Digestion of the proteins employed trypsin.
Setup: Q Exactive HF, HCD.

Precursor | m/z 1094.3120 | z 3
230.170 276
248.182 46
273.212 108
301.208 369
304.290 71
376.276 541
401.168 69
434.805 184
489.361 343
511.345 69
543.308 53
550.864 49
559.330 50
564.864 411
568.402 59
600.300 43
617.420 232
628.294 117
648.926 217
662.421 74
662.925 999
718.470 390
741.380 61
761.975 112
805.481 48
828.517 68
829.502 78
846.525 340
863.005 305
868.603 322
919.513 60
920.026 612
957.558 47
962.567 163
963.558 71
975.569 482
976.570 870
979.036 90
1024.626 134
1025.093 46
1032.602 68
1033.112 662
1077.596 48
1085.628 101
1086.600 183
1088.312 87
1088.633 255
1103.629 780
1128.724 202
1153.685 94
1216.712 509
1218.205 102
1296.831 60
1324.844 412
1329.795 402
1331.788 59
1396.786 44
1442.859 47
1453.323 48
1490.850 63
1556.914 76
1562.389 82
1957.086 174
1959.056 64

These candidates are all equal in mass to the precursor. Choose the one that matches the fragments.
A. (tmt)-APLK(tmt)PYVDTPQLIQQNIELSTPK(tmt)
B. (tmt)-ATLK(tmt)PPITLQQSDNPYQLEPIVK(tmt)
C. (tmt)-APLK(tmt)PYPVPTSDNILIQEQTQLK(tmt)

(tmt)-APLK(tmt)PYPVPTSDNILIQEQTQLK(tmt), listed as C.

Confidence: 0.99
Fragment ions: y1+ 376.28, y2+ 489.36, y3+ 617.42, y4+ 718.47, y5+ 846.53, y6+ 975.57, y7+ 1103.63, y8+ 1216.71, y9+ 1329.80, y11+ 1556.91, y15+ 1957.09, y15++ 979.04, y22++ 1490.85, b1+ 301.21, b3+ 511.35, b4+ 868.60, b4++ 434.81, b6+ 1128.72, b6++ 564.86, b8+ 1324.84, b8++ 662.93, b10++ 761.98, b12++ 863.01, b13++ 920.03, b14++ 976.57, b15++ 1033.11, b17++ 1153.69, b18++ 1218.21, b21++ 1396.79, b22++ 1453.32, y5-H2O+ 828.52, y5-NH3+ 829.50, y6-H2O+ 957.56, y7-NH3+ 1086.60, y7-H2O++ 543.31, a1+ 273.21, prec-H2O+++ 1088.31, prec-NH3+++ 1088.63, internal PTSD 401.17, internal PLK(tmt) 568.40, internal PTSDNI 628.29, intact tag 230.17